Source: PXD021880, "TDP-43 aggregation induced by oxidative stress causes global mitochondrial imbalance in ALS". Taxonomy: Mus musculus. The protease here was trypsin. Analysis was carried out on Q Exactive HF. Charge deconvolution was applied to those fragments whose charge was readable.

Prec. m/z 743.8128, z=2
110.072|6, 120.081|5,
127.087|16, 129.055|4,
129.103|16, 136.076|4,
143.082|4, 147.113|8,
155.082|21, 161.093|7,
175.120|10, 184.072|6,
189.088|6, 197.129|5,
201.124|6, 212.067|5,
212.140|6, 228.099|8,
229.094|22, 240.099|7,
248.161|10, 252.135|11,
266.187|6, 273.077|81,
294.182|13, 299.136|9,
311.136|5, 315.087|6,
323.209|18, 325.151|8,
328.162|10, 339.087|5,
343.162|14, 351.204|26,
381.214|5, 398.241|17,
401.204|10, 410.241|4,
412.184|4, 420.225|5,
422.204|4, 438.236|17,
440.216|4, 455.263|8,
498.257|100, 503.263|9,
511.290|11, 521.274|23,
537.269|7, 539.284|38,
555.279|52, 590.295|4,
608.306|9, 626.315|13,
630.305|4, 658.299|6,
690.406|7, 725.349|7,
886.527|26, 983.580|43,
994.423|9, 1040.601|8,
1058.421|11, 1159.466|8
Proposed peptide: NNVTPDMEEM[Oxidation]YK, probability 45%; else NNVTPDM[Oxidation]EEMYK, probability 40%
Protein's organism: Mus musculus; Precursor neutral mass: 1485.611 Da
Fragment ions (top candidate):
110.072|6 = ?, 120.081|5 = ?,
127.087|16 = ?, 129.055|4 = ?,
129.103|16 = y1-H2O, 136.076|4 = Imm-Y,
143.082|4 = ?, 147.113|8 = y1,
155.082|21 = ?, 161.093|7 = ?,
175.120|10 = ?, 184.072|6 = ?,
189.088|6 = ?, 197.129|5 = ?,
201.124|6 = ?, 212.067|5 = b2-NH3,
212.140|6 = ?, 228.099|8 = ?,
229.094|22 = b2, 240.099|7 = ?,
248.161|10 = ?, 252.135|11 = ?,
266.187|6 = ?, 273.077|81 = ?,
294.182|13 = ?, 299.136|9 = ?,
311.136|5 = b3-NH3, 315.087|6 = ?,
323.209|18 = ?, 325.151|8 = ?,
328.162|10 = b3, 339.087|5 = ?,
343.162|14 = ?, 351.204|26 = ?,
381.214|5 = ?, 398.241|17 = ?,
401.204|10 = ?, 410.241|4 = ?,
412.184|4 = b4-NH3, 420.225|5 = ?,
422.204|4 = ?, 438.236|17 = ?,
440.216|4 = ?, 455.263|8 = ?,
498.257|100 = ?, 503.263|9 = ?,
511.290|11 = ?, 521.274|23 = ?,
537.269|7 = ?, 539.284|38 = ?,
555.279|52 = ?, 590.295|4 = ?,
608.306|9 = ?, 626.315|13 = ?,
630.305|4 = ?, 658.299|6 = ?,
690.406|7 = ?, 725.349|7 = ?,
886.527|26 = ?, 983.580|43 = ?,
994.423|9 = y8-CH4SO, 1040.601|8 = ?,
1058.421|11 = y8, 1159.466|8 = y9